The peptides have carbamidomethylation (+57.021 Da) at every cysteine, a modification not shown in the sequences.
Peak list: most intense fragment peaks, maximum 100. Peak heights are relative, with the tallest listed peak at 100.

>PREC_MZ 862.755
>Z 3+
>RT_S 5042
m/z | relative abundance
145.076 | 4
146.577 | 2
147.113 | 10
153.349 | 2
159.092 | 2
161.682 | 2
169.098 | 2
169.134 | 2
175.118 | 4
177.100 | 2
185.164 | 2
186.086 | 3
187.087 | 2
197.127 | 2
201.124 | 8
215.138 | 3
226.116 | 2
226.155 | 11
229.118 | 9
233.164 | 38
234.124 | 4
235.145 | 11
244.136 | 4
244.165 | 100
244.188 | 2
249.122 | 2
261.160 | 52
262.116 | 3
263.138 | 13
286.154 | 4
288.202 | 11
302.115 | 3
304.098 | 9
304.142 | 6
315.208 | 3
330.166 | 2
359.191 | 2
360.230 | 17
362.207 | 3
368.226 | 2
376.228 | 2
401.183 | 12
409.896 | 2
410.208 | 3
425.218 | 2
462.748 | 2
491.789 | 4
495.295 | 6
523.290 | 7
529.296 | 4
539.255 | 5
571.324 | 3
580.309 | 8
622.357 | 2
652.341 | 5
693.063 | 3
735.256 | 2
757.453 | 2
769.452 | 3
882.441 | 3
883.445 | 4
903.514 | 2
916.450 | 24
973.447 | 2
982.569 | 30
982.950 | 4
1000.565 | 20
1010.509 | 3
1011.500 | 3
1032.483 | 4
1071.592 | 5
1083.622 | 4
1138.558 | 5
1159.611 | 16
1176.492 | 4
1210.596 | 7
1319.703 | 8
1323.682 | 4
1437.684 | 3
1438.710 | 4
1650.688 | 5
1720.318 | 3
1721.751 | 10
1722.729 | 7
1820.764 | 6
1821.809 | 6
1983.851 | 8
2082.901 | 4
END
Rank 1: FLVYVANFDENDPRTFEGIDPK
Confidence: probable
Modified residues: none | Elemental formula: C119H172N28O37 | Share of listed intensity explained: 52% | Protein: Rab GDP dissociation inhibitor beta (GDI2, P50397) | Position in protein: 143-164 | Protein's organism: Bos taurus | Observed mass: 2585.243 Da | Order taken from the database: F1-L2, A6-D12, P13-E17, G18-I19
Peak annotations: 147.11: y1 +K, 244.17: y2 +P, 359.19: y3 +D, 529.30: y5 +GI, 1159.61: y10, 580.31: y10++, 982.95: y17++, 1032.48: y18++ +V, 261.16: b2 +FL, 360.23: b3 +V, 523.29: b4 +Y, 622.36: b5 +V, 226.16: y2-H2O, 233.16: a2, 495.30: a4, 186.09: int(AN), 201.12: int(ID-CO), 229.12: int(ID), 234.12: int(NF-CO), 235.15: int(VY-CO), 249.12: int(TF), 262.12: int(NF), 263.14: int(VY), 362.21: int(VYV)

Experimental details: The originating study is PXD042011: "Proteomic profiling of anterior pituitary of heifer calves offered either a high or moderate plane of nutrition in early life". The material is from Bos taurus. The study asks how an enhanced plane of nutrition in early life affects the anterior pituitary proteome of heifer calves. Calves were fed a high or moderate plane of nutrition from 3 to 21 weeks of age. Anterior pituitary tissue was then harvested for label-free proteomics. Sample conditions: material: anterior pituitary; time: 21 weeks of age. Enzyme: trypsin. Measured on Q Exactive HF (HCD).